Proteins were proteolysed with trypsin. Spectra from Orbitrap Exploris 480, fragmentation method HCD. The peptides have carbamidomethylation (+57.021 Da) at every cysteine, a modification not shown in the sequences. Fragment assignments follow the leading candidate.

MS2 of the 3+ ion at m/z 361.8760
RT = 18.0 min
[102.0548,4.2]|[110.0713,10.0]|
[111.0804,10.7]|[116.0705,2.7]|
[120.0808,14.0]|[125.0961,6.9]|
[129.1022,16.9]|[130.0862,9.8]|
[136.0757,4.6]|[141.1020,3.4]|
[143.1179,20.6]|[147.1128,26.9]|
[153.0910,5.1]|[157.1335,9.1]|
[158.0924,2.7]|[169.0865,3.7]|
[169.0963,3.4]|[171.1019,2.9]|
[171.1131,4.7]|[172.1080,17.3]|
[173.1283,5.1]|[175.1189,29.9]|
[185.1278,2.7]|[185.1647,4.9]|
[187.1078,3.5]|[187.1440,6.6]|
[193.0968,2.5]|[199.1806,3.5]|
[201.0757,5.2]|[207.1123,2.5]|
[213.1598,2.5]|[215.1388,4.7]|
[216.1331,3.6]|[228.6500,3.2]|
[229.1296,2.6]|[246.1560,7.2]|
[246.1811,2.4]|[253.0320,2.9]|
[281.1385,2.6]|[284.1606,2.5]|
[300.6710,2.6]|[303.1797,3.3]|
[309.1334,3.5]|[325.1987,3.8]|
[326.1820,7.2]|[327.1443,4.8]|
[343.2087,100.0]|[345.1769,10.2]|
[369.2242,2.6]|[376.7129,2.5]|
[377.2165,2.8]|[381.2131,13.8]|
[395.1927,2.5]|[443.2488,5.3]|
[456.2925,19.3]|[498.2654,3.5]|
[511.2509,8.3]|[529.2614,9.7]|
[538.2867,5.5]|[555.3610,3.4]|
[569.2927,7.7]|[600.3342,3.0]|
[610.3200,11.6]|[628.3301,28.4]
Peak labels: 102.05 Imm-E, 141.10 int(PA-CO), 158.09 y_1-NH3, 169.10 int(PA), 172.11 y_3 2+, 175.12 y_1, 185.16 int(VL-CO), 187.11 int(SV), 213.16 int(VL), 216.13 b_2, 228.65 y_4 2+, 229.13 y_2-NH3, 246.16 y_2, 284.16 int(PSV), 325.20 y_3-H2O, 326.18 y_3-NH3, 343.21 y_3, 345.18 b_3, 456.29 y_4, 511.25 b_5-H2O, 529.26 b_5, 555.36 y_5, 600.33 a_6, 610.32 b_6-H2O, 628.33 b_6
Putative IDs:
  SKEPSVLPAR (very high, 99%)
PTMs: none; Formula: C47H82N14O15; Calculated monoisotopic mass: 1082.6084 Da; Mass error: -2.1 ppm; Matched intensity: 54%; Bond coverage: 7 of 9; Observed mass: 1082.606 Da; Order taken from the database: S1-K2, P4-S5